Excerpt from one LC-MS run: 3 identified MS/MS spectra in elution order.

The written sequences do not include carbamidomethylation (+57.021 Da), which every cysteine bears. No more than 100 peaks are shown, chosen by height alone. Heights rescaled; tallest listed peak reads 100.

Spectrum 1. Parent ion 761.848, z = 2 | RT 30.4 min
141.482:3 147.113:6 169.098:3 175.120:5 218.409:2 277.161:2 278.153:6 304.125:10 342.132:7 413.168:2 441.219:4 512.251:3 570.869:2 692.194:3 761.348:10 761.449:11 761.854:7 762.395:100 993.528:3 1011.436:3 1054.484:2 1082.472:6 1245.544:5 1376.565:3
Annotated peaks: y1 at 147.113, y2 at 278.153, y3 at 441.219, y4 at 512.251, b8 at 1011.436, a9 at 1054.484, b9 at 1082.472, b10 at 1245.544, b11 at 1376.565
Possible sequences:
#1 RVAETMCYAYMK, probability 90%
Organism: Bos taurus
Order not shown by the fragments: R1-Y8

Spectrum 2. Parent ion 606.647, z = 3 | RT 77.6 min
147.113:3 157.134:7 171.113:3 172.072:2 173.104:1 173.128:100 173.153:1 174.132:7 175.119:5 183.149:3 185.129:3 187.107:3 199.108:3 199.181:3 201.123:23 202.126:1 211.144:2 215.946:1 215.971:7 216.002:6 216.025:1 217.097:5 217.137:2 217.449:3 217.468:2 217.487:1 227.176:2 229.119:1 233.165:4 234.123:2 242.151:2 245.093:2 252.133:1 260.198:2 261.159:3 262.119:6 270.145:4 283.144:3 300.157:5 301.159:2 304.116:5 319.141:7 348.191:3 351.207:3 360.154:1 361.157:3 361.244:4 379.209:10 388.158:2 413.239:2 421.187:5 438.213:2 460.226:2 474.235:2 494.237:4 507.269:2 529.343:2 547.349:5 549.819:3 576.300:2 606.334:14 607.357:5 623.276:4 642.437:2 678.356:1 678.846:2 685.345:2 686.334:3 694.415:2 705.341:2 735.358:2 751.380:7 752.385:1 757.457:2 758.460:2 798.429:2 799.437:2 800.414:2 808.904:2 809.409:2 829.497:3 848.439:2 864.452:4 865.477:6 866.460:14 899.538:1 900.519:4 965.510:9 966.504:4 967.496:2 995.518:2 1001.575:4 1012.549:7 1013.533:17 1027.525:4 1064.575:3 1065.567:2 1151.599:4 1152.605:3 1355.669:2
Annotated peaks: internal-NG at 172.072, a2 at 173.128, a2 13C at 174.132, y1 at 175.119, internal-SV at 187.107, b2 at 201.123, b2 13C at 202.126, internal-IF-CO at 233.165, internal-FN-CO at 234.123, internal-IF at 261.159, internal-FN at 262.119, internal-FNG at 319.141, b3 at 348.191, y3 at 379.209, y4 at 494.237, y10++ at 576.300, y5 at 623.276, y12++ at 678.356, b7-H2O at 735.358, y6 at 751.380, y6 13C at 752.385, y14++ at 808.904, y14++ 13C at 809.409, y7 at 864.452, y8 at 965.510, y9 at 1064.575, y10 at 1151.599, y10 13C at 1152.605, y12 at 1355.669
Possible sequences:
#1 SIFNGFSVTLKEDGFR isolated at M+1, probability 90%
Order not shown by the fragments: S1-I2, G5-F6, G14-F15

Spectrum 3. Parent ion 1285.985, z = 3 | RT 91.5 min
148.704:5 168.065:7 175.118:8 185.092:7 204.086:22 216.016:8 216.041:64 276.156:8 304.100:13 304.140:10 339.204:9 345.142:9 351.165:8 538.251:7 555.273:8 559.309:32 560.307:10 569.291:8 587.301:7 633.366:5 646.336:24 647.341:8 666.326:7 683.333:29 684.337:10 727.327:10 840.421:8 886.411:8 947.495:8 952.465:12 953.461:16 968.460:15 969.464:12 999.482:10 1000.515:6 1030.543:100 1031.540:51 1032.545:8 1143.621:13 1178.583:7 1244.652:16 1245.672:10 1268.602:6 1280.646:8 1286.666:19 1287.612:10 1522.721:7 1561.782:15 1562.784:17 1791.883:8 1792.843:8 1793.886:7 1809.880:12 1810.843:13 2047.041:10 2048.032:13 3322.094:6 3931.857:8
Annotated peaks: internal-PS at 185.092, y2 at 276.156, internal-PIQ at 339.204, b3 at 345.142, b5-NH3 at 538.251, b5 at 555.273, y5 at 559.309, y5 13C at 560.307, internal-PSSLSP at 569.291, internal-PSTTVT at 587.301, y6 at 646.336, y6 13C at 647.341, b6 at 683.333, b6 13C at 684.337, y10 at 1030.543, y10 13C at 1031.540, y10 13C2 at 1032.545, y11 at 1143.621, y12 at 1244.652, b11 at 1280.646, b13 at 1522.721, y15 at 1561.782, y15 13C at 1562.784, b16-H2O at 1791.883, b16-NH3 at 1792.843, b16 at 1809.880, y20 at 2047.041, y20 13C at 2048.032
Possible sequences:
#1 QSEPIQPVNTWEISSLPSTTVTSETLPSSLSPSVEK, probability 90%
Organism: Bos taurus
Order not shown by the fragments: Q1-E3, P4-I5, P7-W11, E12-I13, S14-L16, P17-V21, T22-E24, P27-L30, P32-V34, E35-K36

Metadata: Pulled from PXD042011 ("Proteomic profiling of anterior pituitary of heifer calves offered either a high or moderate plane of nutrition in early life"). The sample originates from Bos taurus. Sample details: material: anterior pituitary; time: 21 weeks of age. Proteins were cut into peptides with trypsin. Precursors were fragmented using HCD; instrument: Q Exactive HF.